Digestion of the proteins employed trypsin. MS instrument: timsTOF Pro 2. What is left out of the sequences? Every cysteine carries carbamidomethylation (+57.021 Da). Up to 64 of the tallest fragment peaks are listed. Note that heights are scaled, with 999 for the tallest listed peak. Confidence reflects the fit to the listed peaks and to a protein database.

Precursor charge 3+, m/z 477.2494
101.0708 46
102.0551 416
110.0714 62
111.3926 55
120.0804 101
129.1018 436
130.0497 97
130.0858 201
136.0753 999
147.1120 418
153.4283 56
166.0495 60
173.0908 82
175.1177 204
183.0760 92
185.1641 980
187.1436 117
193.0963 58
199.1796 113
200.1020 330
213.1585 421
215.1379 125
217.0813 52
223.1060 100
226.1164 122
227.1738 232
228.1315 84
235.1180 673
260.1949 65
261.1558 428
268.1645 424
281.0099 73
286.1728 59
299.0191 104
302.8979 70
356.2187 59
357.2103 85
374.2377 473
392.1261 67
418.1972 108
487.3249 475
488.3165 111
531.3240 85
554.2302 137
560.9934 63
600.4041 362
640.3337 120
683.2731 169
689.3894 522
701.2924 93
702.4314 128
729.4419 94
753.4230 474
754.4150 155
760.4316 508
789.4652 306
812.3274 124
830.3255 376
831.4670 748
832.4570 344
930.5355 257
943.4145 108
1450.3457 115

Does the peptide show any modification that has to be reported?
Nope.

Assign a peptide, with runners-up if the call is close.
HPSYSEELLLNK
Posterior probability: 99%

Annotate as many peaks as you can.
- imm Y, 136.0753
- b2, 235.1180
- y4, 487.3249
- y3, 374.2377
- y1-H2O, 129.1018
- y2, 261.1558
- y1, 147.1120
- imm E, 102.0551
- b7, 830.3255
- y5, 600.4041
- y1-NH3, 130.0858
- b6-H2O, 683.2731
- b5-H2O, 554.2302
- b7-H2O, 812.3274
- b8, 943.4145
- y6, 729.4419
- b6, 701.2924
- y3-NH3, 357.2103
- imm H, 110.0714
- y6-H2O^2, 356.2187

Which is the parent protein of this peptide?
Chromosome undetermined scaffold_1, whole genome shotgun sequence (GSPATT00000301001, Q6BG04), residues 92 to 103.